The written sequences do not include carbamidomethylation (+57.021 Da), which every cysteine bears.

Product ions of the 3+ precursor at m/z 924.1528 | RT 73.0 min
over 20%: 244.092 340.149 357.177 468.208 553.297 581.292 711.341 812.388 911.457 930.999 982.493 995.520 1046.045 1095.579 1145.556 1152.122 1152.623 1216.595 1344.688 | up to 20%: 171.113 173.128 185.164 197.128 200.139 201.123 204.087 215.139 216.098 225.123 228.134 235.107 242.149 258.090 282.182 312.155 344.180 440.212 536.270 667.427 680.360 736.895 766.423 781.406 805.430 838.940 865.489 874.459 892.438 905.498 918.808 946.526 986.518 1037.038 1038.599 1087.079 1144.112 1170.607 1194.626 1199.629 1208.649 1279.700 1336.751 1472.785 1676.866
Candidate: [Gln->pyro-Glu]-QLDQLVTELAGFKKAYAVTGQTYSR, probability 0.99
Calculated mass: 2769.4337 Da | Precursor mass error: +1.0 ppm | Matched intensity: 86% | Bonds covered: 17 of 24 | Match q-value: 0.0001 | Protein match: Adenylosuccinate lyase (Adsl, Q95SP9) | Location: 216-240 | Observed mass: 2769.437 Da | Order not fixed by the main ion series: Q1-L2, G11-F12, G20-R25
Interpreted peaks:
| m/z | ion |
|---|---|
| 171.113 | internal AV |
| 173.128 | internal VT-CO |
| 197.128 | a2 |
| 200.139 | internal KA |
| 201.123 | internal VT |
| 216.098 | internal DQ-CO |
| 225.123 | b2 |
| 235.107 | internal AY |
| 242.149 | internal QL |
| 244.092 | internal DQ |
| 312.155 | a3 |
| 340.149 | b3 |
| 344.180 | internal TEL |
| 357.177 | internal LDQ |
| 440.212 | a4 |
| 468.208 | b4 |
| 553.297 | a5 |
| 581.292 | b5 |
| 680.360 | b6 |
| 711.341 | y6 |
| 736.895 | y13++ |
| 781.406 | b7 |
| 812.388 | y7 |
| 838.940 | y15++ |
| 874.459 | y16++ |
| 892.438 | b8-H2O |
| 911.457 | y8 |
| 930.999 | y17++ |
| 982.493 | y9 |
| 986.518 | y18-H2O++ |
| 995.520 | y18++ |
| 1037.038 | y19-H2O++ |
| 1046.045 | y19++ |
| 1095.579 | y20++ |
| 1145.556 | y10 |
| 1152.122 | y21++ |
| 1152.623 | y21++ isotope |
| 1216.595 | y11 |
| 1344.688 | y12 |
| 1472.785 | y13 |
| 1676.866 | y15 |

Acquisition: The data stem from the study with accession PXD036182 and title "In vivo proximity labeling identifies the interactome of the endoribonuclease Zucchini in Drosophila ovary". The sample was prepared from Drosophila melanogaster. TurboID proximity labeling in Drosophila ovaries was used to map the proximal proteome of the piRNA biogenesis endoribonuclease Zucchini (Zuc). Biotinylated peptides from ovaries expressing Zuc-TurboID were compared with a control TurboID construct, here a nuclear export signal (NES) TurboID. Recorded for this sample: material: ovary; genotype: transgenic Zucchini-TurboID; treatment: bait: Zucchini-TurboID; extract: streptavidin-enriched biotinylated peptides. The digesting enzyme was trypsin. Acquired on Orbitrap Eclipse with HCD.